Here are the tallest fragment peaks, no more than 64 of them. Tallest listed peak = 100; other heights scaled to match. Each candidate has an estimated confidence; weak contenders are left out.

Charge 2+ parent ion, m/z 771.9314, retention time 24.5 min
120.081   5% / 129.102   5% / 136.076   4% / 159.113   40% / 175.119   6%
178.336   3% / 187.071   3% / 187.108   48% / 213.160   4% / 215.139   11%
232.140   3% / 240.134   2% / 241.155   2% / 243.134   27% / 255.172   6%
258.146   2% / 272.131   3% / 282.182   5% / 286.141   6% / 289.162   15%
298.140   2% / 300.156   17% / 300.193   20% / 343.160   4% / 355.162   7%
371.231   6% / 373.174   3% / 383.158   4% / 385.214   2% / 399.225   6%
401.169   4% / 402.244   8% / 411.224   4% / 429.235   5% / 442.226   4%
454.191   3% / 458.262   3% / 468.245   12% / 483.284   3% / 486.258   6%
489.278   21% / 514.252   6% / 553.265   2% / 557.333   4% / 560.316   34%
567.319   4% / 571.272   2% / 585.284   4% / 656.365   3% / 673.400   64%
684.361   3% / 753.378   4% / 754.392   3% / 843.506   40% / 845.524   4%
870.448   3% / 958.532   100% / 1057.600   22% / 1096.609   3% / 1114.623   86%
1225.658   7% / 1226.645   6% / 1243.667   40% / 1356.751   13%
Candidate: SVLEGVDAVIASIGGR
Est. probability: 99%
Modifications: none | Monoisotopic mass: 1541.8413 Da | Precursor error: +4.5 ppm | Intensity explained: 89% | From protein: NAD(P)-binding domain-containing protein (VC_A1054, Q9KKP8) | Species: Vibrio cholerae | Observed mass: 1541.848 Da
Peaks accounted for:
120.081   5% [none] / 129.102   5% [none] / 136.076   4% [none] / 159.113   40% [a2] / 175.119   6% [y1]
178.336   3% [none] / 187.071   3% [internal EG] / 187.108   48% [b2] / 213.160   4% [internal VL] / 215.139   11% [internal LE-CO]
232.140   3% [y2] / 240.134   2% [internal SIG-H2O] / 241.155   2% [none] / 243.134   27% [internal LE] / 255.172   6% [none]
258.146   2% [internal SIG] / 272.131   3% [none] / 282.182   5% [b3-H2O] / 286.141   6% [internal EGV] / 289.162   15% [y3]
298.140   2% [none] / 300.156   17% [internal LEG] / 300.193   20% [b3] / 343.160   4% [internal GVDA] / 355.162   7% [none]
371.231   6% [internal VIAS] / 373.174   3% [none] / 383.158   4% [none] / 385.214   2% [none] / 399.225   6% [internal VLEG]
401.169   4% [internal EGVD] / 402.244   8% [y4] / 411.224   4% [b4-H2O] / 429.235   5% [b4] / 442.226   4% [none]
454.191   3% [none] / 458.262   3% [a5] / 468.245   12% [b5-H2O] / 483.284   3% [none] / 486.258   6% [b5]
489.278   21% [y5] / 514.252   6% [none] / 553.265   2% [none] / 557.333   4% [none] / 560.316   34% [y6]
567.319   4% [b6-H2O] / 571.272   2% [none] / 585.284   4% [none] / 656.365   3% [none] / 673.400   64% [y7]
684.361   3% [none] / 753.378   4% [b8-H2O] / 754.392   3% [none] / 843.506   40% [y9] / 845.524   4% [none]
870.448   3% [none] / 958.532   100% [y10] / 1057.600   22% [y11] / 1096.609   3% [y12-H2O] / 1114.623   86% [y12]
1225.658   7% [y13-H2O] / 1226.645   6% [y13-NH3] / 1243.667   40% [y13] / 1356.751   13% [y14]

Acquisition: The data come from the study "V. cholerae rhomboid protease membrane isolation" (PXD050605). The material is from Vibrio cholerae O1 biovar El Tor str. N16961. Recorded for this sample: strain: N16961; material: membrane fraction; fraction: gel band 10. Digestion of the proteins employed trypsin. Instrument used: Orbitrap Fusion Lumos.